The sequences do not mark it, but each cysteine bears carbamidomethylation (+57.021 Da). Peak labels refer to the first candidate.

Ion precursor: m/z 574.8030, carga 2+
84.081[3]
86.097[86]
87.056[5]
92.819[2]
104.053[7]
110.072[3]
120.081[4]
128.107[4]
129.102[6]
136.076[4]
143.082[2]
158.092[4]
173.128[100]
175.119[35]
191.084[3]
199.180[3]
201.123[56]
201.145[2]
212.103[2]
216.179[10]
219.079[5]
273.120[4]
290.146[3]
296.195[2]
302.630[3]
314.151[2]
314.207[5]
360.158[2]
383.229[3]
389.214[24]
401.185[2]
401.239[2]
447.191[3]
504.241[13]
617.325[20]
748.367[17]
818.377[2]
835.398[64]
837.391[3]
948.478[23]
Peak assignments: 175.119 y1, 290.146 y2, 389.214 y3, 504.241 y4, 617.325 y5, 748.367 y6, 835.398 y7, 948.478 y8, 201.123 b2, 314.207 b3, 401.239 b4, 158.092 y1-NH3, 273.120 y2-NH3, 818.377 y7-NH3, 296.195 b3-H2O, 383.229 b4-H2O, 173.128 a2, 191.084 SM-CO internal, 219.079 SM internal, 360.158 MLD internal, 447.191 SMLD internal, 86.097 imm. L/I, 104.053 imm. M
Peptide: SLISMLDVDR - very high, 99%
PTMs: none; Chemical formula: C48H85N13O17S; Theoretical neutral mass: 1147.5907 Da; Mass error: +0.6 ppm; Bonds covered: 8 of 9; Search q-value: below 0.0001; Protein match: Calpain A (EmuJ_000911200, A0A068Y9K5); Protein positions: 707-716; Taxon: Echinococcus multilocularis

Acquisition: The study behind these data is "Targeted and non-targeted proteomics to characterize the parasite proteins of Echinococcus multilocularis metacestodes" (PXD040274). The sample under study is from Echinococcus multilocularis. Sample conditions: material: metacestode vesicle tissue; method: nanoLC C18, Q Exactive, data-dependent label-free. The enzyme used for digestion was trypsin. Fragmented using HCD.